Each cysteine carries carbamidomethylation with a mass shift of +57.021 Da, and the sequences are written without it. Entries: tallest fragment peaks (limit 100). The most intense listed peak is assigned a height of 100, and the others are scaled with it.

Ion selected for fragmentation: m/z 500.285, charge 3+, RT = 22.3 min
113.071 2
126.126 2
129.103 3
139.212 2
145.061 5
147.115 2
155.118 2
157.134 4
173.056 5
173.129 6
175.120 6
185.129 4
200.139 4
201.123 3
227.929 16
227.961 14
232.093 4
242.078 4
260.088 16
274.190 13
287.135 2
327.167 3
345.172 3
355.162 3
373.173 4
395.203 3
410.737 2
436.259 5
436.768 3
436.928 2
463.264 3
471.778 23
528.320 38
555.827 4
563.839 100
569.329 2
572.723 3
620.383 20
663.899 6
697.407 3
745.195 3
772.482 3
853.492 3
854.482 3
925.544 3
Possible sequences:
#1 DGSIAIASKPREVR (confidence 99%)
Calculated mass: 1497.8263 Da | Explained intensity: 76% | Neutral mass: 1497.833 Da
Matched peaks: 145.06 (a2) | 157.13 (internal IA-CO) | 173.06 (b2) | 173.13 (internal SI-CO) | 175.12 (y1) | 185.13 (internal IA) | 201.12 (internal SI) | 232.09 (a3) | 242.08 (b3-H2O) | 260.09 (b3) | 274.19 (y2) | 355.16 (b4-H2O) | 373.17 (b4) | 436.26 (y7(2+)) | 463.26 (y8-NH3(2+)) | 471.78 (y8(2+)) | 528.32 (y9(2+)) | 563.84 (y10(2+)) | 620.38 (y11(2+)) | 663.90 (y12(2+)) | 854.48 (y7-NH3)

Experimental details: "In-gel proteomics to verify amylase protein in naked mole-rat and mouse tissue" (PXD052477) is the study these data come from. Organisms in this study: Mus musculus and Heterocephalus glaber. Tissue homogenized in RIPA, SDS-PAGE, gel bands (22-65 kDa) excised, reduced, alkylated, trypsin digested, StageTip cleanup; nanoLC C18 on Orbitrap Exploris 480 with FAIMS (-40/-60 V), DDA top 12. The peptides come from proteins digested with trypsin. Tandem mass spectra were obtained on Orbitrap Exploris 480 by means of HCD fragmentation.